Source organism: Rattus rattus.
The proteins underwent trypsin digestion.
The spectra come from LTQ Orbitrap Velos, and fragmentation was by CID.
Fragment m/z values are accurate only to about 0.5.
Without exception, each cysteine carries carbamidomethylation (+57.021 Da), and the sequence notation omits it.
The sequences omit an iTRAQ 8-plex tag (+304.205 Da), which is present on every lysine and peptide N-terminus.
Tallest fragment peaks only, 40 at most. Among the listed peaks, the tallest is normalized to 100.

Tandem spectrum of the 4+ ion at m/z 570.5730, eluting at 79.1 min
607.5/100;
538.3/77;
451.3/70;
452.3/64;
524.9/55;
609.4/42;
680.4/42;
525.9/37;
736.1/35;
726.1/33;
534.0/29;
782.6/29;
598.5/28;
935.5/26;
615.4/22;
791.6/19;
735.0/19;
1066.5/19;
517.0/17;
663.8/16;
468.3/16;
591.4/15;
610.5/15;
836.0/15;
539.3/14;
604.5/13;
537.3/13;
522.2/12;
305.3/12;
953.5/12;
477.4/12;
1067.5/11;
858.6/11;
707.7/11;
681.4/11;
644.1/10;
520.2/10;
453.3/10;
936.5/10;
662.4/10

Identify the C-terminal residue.
That is lysine (K).

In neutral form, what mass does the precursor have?
2278.263 Da, calculated as (m/z − 1.00728) × 4.

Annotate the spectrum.
y_1+ +K: 451.3
y_2+ +S: 538.3
y_3+ +A: 609.4
y_3++: 305.3
y_9++: 607.5
y_10++ +L: 663.8
y_11++ +S: 707.7
y_12++ +G: 736.1
b_6+: 953.5
b_6++: 477.4
b_7+ +L: 1066.5
b_8++ +Y: 615.4
b_9++ +G: 644.1
b_13++: 836.0
y_3-H2O+: 591.4
y_8-H2O++: 517.0
y_9-H2O++: 598.5
b_6-H2O+: 935.5
b_11-H2O++: 735.0
a_2+: 537.3
y_4-H2O+ or b_3-H2O+: 662.4
y_4+ or b_3+: 680.4
y_2+ iso1: 539.3
y_3+ iso1: 610.5
b_6-H2O+ iso1: 936.5
b_7+ iso1: 1067.5

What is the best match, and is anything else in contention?
FLDEGSLYGLSIAASK, 99%

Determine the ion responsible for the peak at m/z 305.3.
The ion at m/z 305.3 is y_3++, corresponding to the last 3 residues (ASK), charge 2+.

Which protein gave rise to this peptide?
U3 small nucleolar RNA-associated protein 18 homolog (Utp18, A0A8I5ZPJ9, Rattus norvegicus), residues 503 to 518.

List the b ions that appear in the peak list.
b6, b7, b8, b9 and b13.